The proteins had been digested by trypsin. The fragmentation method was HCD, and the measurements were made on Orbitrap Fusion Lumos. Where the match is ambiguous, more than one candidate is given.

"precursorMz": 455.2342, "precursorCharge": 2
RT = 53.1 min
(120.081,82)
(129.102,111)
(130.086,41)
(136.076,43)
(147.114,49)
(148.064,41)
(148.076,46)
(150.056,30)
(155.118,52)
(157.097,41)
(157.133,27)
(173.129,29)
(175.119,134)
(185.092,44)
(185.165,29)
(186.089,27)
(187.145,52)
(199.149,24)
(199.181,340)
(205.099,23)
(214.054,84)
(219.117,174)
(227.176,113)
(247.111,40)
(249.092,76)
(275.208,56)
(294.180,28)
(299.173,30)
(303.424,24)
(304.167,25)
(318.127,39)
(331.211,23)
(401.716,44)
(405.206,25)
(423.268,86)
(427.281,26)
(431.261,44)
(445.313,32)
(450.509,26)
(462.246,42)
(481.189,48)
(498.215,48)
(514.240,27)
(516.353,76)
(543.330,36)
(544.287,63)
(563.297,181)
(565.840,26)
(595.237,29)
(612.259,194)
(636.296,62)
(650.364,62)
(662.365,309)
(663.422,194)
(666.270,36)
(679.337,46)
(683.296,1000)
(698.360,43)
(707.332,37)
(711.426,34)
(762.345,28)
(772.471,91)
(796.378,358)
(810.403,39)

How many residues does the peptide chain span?
Peptide length = 7 residues.

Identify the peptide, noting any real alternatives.
ILANYC[Carbamidomethyl]R 0.99

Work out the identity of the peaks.
175.119 is y1, 498.215 is y3, 612.259 is y4, 683.296 is y5, 796.378 is y6, 227.176 is b2, 318.127 is y2-NH3, 481.189 is y3-NH3, 595.237 is y4-NH3, 666.270 is y5-NH3, 199.181 is a2, 186.089 is int AN, 299.173 is int LAN, 136.076 is imm Y